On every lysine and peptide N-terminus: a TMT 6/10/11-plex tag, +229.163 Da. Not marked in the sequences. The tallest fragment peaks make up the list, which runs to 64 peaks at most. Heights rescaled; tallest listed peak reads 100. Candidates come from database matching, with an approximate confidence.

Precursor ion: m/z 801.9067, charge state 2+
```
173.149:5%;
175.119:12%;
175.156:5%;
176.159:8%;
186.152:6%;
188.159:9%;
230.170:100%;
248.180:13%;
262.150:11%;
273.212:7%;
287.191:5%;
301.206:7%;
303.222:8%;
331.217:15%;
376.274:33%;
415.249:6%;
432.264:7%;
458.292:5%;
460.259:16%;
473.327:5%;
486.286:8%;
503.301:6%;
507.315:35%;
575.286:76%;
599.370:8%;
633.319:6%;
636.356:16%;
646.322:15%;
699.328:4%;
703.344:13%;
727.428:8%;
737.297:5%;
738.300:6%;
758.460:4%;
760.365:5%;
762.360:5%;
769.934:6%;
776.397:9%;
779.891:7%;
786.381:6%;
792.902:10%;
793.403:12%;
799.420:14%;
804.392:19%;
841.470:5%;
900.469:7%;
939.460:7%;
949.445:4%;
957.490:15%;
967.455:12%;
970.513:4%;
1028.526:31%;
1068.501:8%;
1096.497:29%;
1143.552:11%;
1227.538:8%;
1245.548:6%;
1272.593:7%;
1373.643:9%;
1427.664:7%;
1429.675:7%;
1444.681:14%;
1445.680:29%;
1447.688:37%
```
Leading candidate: TEDAGTYEMK (almost certain, 99%)
Molecular formula: C63[13C]8H113N13[15N]2O24S | Monoisotopic mass: 1601.8013 Da | Explained intensity: 64% | Cleavages seen: 9 of 9 | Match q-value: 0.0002 | From protein: Protein Obscurin (Obsc, A8DYP0) | Position in protein: 1761-1770 | Protein's organism: Drosophila melanogaster | Neutral mass: 1601.799 Da | Order taken from the database: none
Fragment matches: [(230.170, "cleaved tag"), (575.286, "b3"), (507.315, "y2"), (376.274, "y1"), (1028.526, "y7"), (1096.497, "b8"), (804.392, "b6"), (460.259, "b2"), (636.356, "y3"), (957.490, "y6"), (646.322, "b4"), (331.217, "b1"), (799.420, "y4"), (703.344, "b5"), (967.455, "b7"), (793.403, "precursor-H2O++ 13C"), (1143.552, "y8"), (792.902, "precursor-H2O++"), (776.397, "a6"), (303.222, "a1"), (1068.501, "a8"), (1227.538, "b9"), (432.264, "a2"), (1272.593, "y9"), (900.469, "y5"), (939.460, "a7"), (786.381, "b6-H2O"), (949.445, "b7-H2O")]

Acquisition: The material is from Drosophila melanogaster. Recorded for this sample: run type: fraction series; strain: w1118; material: thorax (skeletal muscle), male; mixed conditions: age 1 week and 8 weeks; fraction: 1. Digestion protease: trypsin. MS2 spectra: HCD, acquired on Orbitrap Fusion.